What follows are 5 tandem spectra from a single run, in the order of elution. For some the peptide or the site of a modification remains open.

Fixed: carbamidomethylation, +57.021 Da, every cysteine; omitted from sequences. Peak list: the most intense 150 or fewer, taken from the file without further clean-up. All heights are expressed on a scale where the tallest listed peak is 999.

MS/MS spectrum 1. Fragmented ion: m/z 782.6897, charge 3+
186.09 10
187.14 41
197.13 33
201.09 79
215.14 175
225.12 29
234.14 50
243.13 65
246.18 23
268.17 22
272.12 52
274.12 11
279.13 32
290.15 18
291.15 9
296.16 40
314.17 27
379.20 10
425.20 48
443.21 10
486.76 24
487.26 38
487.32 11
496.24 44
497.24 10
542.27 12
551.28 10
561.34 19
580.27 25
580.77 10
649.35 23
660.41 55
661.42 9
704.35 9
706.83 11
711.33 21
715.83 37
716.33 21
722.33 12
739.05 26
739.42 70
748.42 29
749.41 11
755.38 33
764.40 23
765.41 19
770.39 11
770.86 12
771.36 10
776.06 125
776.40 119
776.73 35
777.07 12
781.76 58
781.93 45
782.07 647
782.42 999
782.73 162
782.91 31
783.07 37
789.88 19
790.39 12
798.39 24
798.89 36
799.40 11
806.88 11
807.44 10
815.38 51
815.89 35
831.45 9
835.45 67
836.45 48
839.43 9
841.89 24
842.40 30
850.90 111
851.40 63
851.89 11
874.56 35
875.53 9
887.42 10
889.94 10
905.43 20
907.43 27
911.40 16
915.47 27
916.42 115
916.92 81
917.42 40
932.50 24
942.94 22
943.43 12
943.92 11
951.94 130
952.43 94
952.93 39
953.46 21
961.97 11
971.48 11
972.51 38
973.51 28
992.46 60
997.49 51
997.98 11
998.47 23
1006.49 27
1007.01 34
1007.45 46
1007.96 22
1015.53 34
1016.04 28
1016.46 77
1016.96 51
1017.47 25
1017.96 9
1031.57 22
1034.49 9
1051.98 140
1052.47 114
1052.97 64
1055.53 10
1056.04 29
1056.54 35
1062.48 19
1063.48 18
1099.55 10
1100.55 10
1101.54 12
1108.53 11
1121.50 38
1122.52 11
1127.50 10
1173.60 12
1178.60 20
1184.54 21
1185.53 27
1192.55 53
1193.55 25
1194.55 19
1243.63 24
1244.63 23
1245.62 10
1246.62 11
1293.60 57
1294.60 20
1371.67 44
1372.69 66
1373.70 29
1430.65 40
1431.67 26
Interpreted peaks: 215.14 a(2) | 1051.98 y(19)++ | 951.94 y(17)++ | 916.42 y(16)++ | 1052.47 y(19)++ M+1 | 850.90 y(15)++ | 952.43 y(17)++ M+1 | 916.92 y(16)++ M+1 | 201.09 int(AE) | 1016.46 y(18)++ | 243.13 b(2) | 1052.97 y(19)++ M+2 | 851.40 y(15)++ M+1 | 992.46 y(8) | 1293.60 y(11) | 1192.55 y(10) | 272.12 int(AEA) | 815.38 y(14)++ | 1016.96 y(18)++ M+1 | 425.20 b(4)-H2O | 1007.45 y(18)-H2O++ | 496.24 b(5)-H2O | 296.16 b(3)-H2O | 1430.65 y(12) | 917.42 y(16)++ M+2 | 952.93 y(17)++ M+2 | 1121.50 y(9) | 715.83 y(12)++ | 815.89 y(14)++ M+1 | 225.12 b(2)-H2O | 314.17 b(3) | 1431.67 y(12) M+1 | 1017.47 y(18)++ M+2 | 1193.55 y(10) M+1 | 841.89 y(15)-H2O++ | 246.18 y(2) | 942.94 y(17)-H2O++ | 716.33 y(12)++ M+1 | 1294.60 y(11) M+1 | 905.43 y(7) | 1194.55 y(10) M+2 | 943.43 y(17)-NH3++ | 770.86 y(13)-H2O++ | 487.32 y(4) | 1108.53 y(20)++ | 851.89 y(15)++ M+2 | 806.88 y(14)-NH3++ | 274.12 int(AMA) | 706.83 y(12)-H2O++ | 497.24 b(5)-H2O M+1 | 443.21 b(4) | 887.42 y(7)-H2O | 771.36 y(13)-H2O++ M+1
Proposed sequence: ELAEAMAAQHTAESECEQLVK with an M+1 precursor
Chance of being right: 90%
PTMs: only the fixed ones; Theoretical neutral mass: 2344.0675 Da; From protein: Nuclear mitotic apparatus protein 1 (NUMA1, Q14980)

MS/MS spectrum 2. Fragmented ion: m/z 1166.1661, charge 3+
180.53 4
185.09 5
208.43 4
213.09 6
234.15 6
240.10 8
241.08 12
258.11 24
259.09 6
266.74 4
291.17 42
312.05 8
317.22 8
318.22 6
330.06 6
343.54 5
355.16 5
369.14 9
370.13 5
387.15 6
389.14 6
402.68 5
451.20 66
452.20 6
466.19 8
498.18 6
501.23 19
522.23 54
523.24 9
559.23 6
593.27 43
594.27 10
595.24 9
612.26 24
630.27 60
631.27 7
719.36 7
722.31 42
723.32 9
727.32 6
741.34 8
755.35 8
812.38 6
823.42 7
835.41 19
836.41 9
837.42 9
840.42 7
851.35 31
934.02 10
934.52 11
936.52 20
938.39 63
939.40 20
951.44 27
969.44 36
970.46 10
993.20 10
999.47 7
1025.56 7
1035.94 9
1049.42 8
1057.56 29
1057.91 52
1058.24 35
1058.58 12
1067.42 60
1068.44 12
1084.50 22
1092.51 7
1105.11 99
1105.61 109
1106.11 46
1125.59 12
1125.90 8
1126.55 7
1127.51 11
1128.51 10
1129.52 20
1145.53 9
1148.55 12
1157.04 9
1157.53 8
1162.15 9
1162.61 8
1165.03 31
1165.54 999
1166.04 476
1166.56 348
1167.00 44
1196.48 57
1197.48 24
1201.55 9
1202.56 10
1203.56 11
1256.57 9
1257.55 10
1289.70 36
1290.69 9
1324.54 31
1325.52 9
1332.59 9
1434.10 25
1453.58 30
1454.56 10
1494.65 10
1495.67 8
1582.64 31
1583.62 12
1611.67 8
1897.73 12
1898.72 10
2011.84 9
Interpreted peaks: 451.20 y(4) | 938.39 y(9) | 1067.42 y(10) | 630.27 b(6) | 1196.48 y(11) | 522.23 y(5) | 593.27 y(6) | 291.17 y(3) | 722.31 y(7) | 969.44 b(9) | 1582.64 y(14) | 851.35 y(8) | 1324.54 y(12) | 1453.58 y(13) | 951.44 b(9)-H2O | 612.26 b(6)-H2O | 1197.48 y(11) M+1 | 258.11 int(EQ) | 939.40 y(9) M+1 | 501.23 b(5) | 1897.73 y(17) | 241.08 int(EE-H2O) | 1127.51 b(11) | 1128.51 b(11) M+1 | 369.14 int(EQE-H2O) | 523.24 y(5) M+1 | 1256.57 b(12) | 723.32 y(7) M+1 | 240.10 int(EQ-H2O) | 1049.42 y(10)-H2O | 840.42 b(8) | 631.27 b(6) M+1 | 727.32 b(7) | 387.15 int(EQE) | 259.09 int(EE) | 452.20 y(4) M+1 | 234.15 y(2) | 355.16 b(4)-H2O
Proposed sequence: AATEQEPLEGTEQTLDAEEEQEESEEAACGSK with an M+1 precursor
Chance of being right: 70%
Could also be: AATEQEPLEGTEQ[+0.9840]TLDAEEEQEESEEAACGSK (20%)
Deamidation and a 13C precursor both add about 1 Da.
From protein: Activator of basal transcription 1 (ABT1, Q9ULW3)

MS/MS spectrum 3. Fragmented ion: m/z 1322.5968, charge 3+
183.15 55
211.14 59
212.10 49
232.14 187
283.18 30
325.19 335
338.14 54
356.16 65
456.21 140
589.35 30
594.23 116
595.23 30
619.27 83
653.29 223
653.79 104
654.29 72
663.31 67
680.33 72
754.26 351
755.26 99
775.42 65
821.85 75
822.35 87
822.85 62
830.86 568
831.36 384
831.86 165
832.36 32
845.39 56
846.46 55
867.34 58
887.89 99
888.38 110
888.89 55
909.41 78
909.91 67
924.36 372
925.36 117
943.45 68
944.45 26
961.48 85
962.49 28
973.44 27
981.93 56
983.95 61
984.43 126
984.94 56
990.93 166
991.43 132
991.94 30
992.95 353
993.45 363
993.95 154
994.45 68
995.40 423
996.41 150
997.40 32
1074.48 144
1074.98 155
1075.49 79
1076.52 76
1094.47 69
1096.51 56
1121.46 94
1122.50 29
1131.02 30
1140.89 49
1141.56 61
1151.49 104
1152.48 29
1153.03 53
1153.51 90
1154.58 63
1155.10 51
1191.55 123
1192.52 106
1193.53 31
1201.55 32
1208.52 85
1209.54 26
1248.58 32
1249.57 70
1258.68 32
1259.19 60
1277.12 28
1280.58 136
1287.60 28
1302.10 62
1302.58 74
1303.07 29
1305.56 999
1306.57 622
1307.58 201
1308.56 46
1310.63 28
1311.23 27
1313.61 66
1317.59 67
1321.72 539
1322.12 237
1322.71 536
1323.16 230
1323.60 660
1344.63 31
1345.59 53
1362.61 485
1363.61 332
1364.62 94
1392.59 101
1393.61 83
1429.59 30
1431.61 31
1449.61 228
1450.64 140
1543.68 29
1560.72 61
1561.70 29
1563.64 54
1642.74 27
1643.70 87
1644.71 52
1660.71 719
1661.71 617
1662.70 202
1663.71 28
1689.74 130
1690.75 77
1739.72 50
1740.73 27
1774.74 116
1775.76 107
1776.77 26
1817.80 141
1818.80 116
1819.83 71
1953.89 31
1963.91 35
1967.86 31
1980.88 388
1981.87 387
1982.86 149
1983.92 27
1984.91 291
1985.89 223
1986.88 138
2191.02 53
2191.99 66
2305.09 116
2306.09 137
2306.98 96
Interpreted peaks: 1305.56 y(13) | 1660.71 y(17) | 1306.57 y(13) M+1 | 1661.71 y(17) M+1 | 830.86 y(17)++ | 1362.61 b(13) | 995.40 y(9) | 1980.88 b(18) | 1981.87 b(18) M+1 | 831.36 y(17)++ M+1 | 924.36 y(8) | 993.45 y(20)++ M+1 | 992.95 y(20)++ | 754.26 y(6) | 325.19 int(PLN) | 1363.61 b(13) M+1 | 1984.91 y(20) | 1449.61 y(15) | 653.29 y(13)++ | 1307.58 y(13) M+2 | 232.14 y(2) | 990.93 b(18)++ | 831.86 y(17)++ M+2 | 1074.98 y(21)++ M+1 | 993.95 y(20)++ M+2 | 996.41 y(9) M+1 | 1982.86 b(18) M+2 | 1074.48 y(21)++ | 1817.80 b(17) | 456.21 int(PTEQ) | 2306.09 b(21) M+1 | 991.43 b(18)++ M+1 | 1689.74 b(16) | 984.43 y(20)-NH3++ | 1191.55 b(11) | 925.36 y(8) M+1 | 2305.09 b(21) | 1818.80 b(17) M+1 | 594.23 y(5) | 1774.74 y(18) | 888.38 y(18)++ M+1 | 653.79 y(13)++ M+1 | 1151.49 y(11) | 1392.59 y(14) | 887.89 y(18)++ | 1364.62 b(13) M+2 | 822.35 y(17)-NH3++ | 1643.70 y(17)-NH3 | 961.48 b(9) | 1208.52 y(12) | 619.27 int(PTEQY) | 1075.49 y(21)++ M+2 | 909.41 b(17)++ | 1690.75 b(16) M+1 | 1076.52 b(10) | 821.85 y(17)-H2O++ | 654.29 y(13)++ M+2 | 1249.57 b(23)-H2O++ | 1094.47 y(10) | 994.45 y(20)++ M+3 | 909.91 b(17)++ M+1 | 775.42 b(7) | 356.16 int(PNGS) | 822.85 y(17)-NH3++ M+1 | 1302.10 y(25)++ | 1560.72 b(15) | 983.95 y(20)-H2O++ | 211.14 int(PL) | 867.34 y(7) | 981.93 b(18)-H2O++ | 984.94 y(20)-NH3++ M+1 | 845.39 b(16)++ | 888.89 y(18)++ M+2 | 846.46 b(8) | 183.15 int(PL-CO) | 1563.64 y(16) | 1153.03 b(21)++ | 1345.59 b(13)-NH3 | 2191.02 b(20) | 1644.71 y(17)-NH3 M+1 | 212.10 int(NP) | 832.36 y(17)++ M+3 | 1201.55 b(22)++ | 1248.58 b(12) | 1431.61 y(15)-H2O | 1967.86 y(20)-NH3 | 991.94 b(18)++ M+2 | 595.23 y(5) M+1 | 589.35 b(6) | 1543.68 b(15)-NH3 | 962.49 b(9) M+1
Proposed sequence: GLAPLHWADDDGNPTEQYPLNPNGSPGGVAGICSCDGR with an M+1 precursor
Chance of being right: 90%
PTMs: only the fixed ones; Theoretical neutral mass: 3963.7541 Da; From protein: Phosphoribosylformylglycinamidine synthase (PFAS, O15067)

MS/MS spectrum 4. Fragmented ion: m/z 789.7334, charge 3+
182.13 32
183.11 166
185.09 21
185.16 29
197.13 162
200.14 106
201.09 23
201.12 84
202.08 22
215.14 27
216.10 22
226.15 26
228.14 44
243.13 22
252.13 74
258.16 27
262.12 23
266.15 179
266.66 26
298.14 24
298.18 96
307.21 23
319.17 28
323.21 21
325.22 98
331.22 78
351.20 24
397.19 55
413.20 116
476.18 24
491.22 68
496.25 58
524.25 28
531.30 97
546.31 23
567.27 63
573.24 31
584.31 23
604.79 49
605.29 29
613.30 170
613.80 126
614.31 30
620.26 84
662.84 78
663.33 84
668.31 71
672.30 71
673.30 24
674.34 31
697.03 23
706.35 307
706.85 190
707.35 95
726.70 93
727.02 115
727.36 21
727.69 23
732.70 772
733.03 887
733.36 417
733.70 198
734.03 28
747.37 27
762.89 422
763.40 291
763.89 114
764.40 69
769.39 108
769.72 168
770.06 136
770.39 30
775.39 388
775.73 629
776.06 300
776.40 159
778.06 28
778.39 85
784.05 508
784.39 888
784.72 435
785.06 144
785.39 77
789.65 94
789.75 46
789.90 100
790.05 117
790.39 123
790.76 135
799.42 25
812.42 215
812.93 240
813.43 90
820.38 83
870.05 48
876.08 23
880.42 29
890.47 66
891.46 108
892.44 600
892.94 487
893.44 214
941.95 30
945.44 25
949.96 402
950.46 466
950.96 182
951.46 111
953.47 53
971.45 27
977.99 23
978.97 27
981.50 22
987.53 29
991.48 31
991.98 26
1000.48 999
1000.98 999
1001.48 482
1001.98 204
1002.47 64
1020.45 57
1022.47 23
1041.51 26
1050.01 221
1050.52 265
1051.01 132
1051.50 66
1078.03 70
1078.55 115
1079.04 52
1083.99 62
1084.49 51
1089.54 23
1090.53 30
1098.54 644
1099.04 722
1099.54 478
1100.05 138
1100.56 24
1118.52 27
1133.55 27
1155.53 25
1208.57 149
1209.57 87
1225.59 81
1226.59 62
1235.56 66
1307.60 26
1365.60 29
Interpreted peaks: 1000.48 y(17)++ | 1000.98 y(17)++ M+1 | 784.39 parent-NH3+++ M+1 | 733.03 y(19)+++ M+1 | 732.70 y(19)+++ | 1099.04 y(19)++ M+1 | 1098.54 y(19)++ | 892.44 y(15)++ | 784.05 parent-NH3+++ | 892.94 y(15)++ M+1 | 1001.48 y(17)++ M+2 | 1099.54 y(19)++ M+2 | 950.46 y(16)++ M+1 | 784.72 parent-NH3+++ M+2 | 762.89 y(13)++ | 733.36 y(19)+++ M+2 | 949.96 y(16)++ | 706.35 y(12)++ | 763.40 y(13)++ M+1 | 1050.52 y(18)++ M+1 | 812.93 y(14)++ M+1 | 1050.01 y(18)++ | 812.42 y(14)++ | 893.44 y(15)++ M+2 | 1001.98 y(17)++ M+3 | 733.70 y(19)+++ M+3 | 706.85 y(12)++ M+1 | 950.96 y(16)++ M+2 | 266.15 y(4)++ | 613.30 y(10)++ | 183.11 int(VT-H2O) | 197.13 int(PV) | 1208.57 y(10)-NH3 | 785.06 parent-NH3+++ M+3 | 1100.05 y(19)++ M+3 | 613.80 y(10)++ M+1 | 413.20 b(7)-H2O++ | 763.89 y(13)++ M+2 | 951.46 y(16)++ M+3 | 531.30 y(4) | 298.18 int(PVT) | 707.35 y(12)++ M+2 | 813.43 y(14)++ M+2 | 1209.57 y(10)-NH3 M+1 | 663.33 y(11)++ M+1 | 201.12 int(VT) | 1225.59 y(10) | 662.84 y(11)++ | 331.22 y(2) | 252.13 b(2)-NH3 | 672.30 int(PVTDCV) | 764.40 y(13)++ M+3 | 567.27 b(5)-NH3 | 1226.59 y(10) M+1 | 604.79 y(10)-NH3++ | 573.24 int(PVTDC) | 991.48 y(17)-H2O++ | 614.31 y(10)++ M+2 | 605.29 y(10)-NH3++ M+1 | 747.37 y(6) | 991.98 y(17)-H2O++ M+1 | 1041.51 y(8) | 266.66 y(4)++ M+1 | 351.20 b(3)-NH3 | 673.30 int(PVTDCV) M+1 | 476.18 int(VTDC) | 1089.54 y(19)-H2O++ | 201.09 int(AE) | 584.31 b(5) | 185.09 int(PS)
Proposed sequence: [+43.0058]-KPVTDCVISVPSFFTDAERR
Chance of being right: 90%
Could also be: K[+43.0058]PVTDCVISVPSFFTDAERR (10%)
Localization is not certain.
PTMs: carbamylation on the N-terminus; Theoretical neutral mass: 2366.1689 Da; From protein: Heat shock protein 105 kDa (HSPH1, Q92598)

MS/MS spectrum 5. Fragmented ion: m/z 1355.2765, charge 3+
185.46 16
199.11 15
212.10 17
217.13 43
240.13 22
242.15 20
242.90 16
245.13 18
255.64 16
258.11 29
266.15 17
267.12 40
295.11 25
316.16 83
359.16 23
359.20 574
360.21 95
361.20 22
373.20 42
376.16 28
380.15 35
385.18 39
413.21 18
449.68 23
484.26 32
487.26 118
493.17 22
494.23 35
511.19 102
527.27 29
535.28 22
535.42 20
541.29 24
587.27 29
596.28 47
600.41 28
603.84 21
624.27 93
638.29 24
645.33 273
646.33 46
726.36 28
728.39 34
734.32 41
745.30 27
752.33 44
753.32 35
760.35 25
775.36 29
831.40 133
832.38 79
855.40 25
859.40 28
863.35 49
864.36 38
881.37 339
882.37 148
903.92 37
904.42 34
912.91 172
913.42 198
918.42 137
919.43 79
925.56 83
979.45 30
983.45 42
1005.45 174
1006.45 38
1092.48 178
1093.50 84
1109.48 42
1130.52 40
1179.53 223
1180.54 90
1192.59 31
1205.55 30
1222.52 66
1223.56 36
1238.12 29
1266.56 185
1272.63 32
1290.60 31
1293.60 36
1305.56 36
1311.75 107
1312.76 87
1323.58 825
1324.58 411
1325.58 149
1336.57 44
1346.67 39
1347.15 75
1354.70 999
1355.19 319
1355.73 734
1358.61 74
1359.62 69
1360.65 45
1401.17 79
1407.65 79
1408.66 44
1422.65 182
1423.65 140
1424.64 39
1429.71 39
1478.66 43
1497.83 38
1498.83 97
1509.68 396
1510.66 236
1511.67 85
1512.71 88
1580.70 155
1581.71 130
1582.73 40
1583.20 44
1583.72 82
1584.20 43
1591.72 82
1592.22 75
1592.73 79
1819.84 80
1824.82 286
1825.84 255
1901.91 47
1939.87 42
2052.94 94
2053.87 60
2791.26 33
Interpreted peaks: 1323.58 y(14) | 359.20 y(3) | 1324.58 y(14) M+1 | 1509.68 y(16) | 881.37 b(7) | 1824.82 y(19) | 645.33 y(6) | 1825.84 y(19) M+1 | 1179.53 y(12) | 913.42 y(19)++ M+1 | 1266.56 y(13) | 1422.65 y(15) | 1092.48 y(11) | 1005.45 y(10) | 912.91 y(19)++ | 1580.70 y(17) | 1325.58 y(14) M+2 | 882.37 b(7) M+1 | 1423.65 y(15) M+1 | 918.42 y(9) | 831.40 y(8) | 1581.71 y(17) M+1 | 487.26 y(4) | 511.19 b(4) | 360.21 y(3) M+1 | 2052.94 y(22) | 624.27 b(5) | 1180.54 y(12) M+1 | 316.16 int(PFA) | 1591.72 y(32)++ | 1592.73 y(32)++ M+2 | 1407.65 b(12) | 919.43 y(9) M+1 | 1592.22 y(32)++ M+1 | 1222.52 b(10) | 863.35 b(7)-H2O | 596.28 a(5) | 646.33 y(6) M+1 | 752.33 b(6) | 1583.20 y(32)-NH3++ | 1408.66 b(12) M+1 | 1336.57 b(11) | 1478.66 b(13) | 1109.48 b(9) | 734.32 b(6)-H2O | 1582.73 y(32)-H2O++ | 267.12 a(2) | 1424.64 y(15) M+2 | 385.18 int(NAAQ) | 864.36 b(7)-H2O M+1 | 1006.45 y(10) M+1 | 903.92 y(19)-H2O++ | 1305.56 y(14)-H2O | 380.15 int(YTD) | 494.23 y(10)-H2O++ | 904.42 y(19)-H2O++ M+1 | 258.11 int(QE) | 527.27 int(PMLNA) | 376.16 int(FGGN) | 855.40 y(18)-H2O++ | 295.11 b(2) | 493.17 b(4)-H2O | 242.15 int(IQ) | 245.13 y(2)-NH3 | 212.10 int(NP)
Proposed sequence: MYTDIQEPMLNAAQEQFGGNPFASVGSSSSSGEGTQPSR with an M+1 precursor
Chance of being right: 80%

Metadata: The sample was prepared from Homo sapiens. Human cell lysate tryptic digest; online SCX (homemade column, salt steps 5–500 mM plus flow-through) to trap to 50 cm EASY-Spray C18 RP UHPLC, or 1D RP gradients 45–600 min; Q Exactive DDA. Recorded for this sample: material: cell lysate tryptic digest; method: 1D RP UHPLC-MS/MS, 360 min gradient. Protease: trypsin. Ion dissociation was performed by HCD.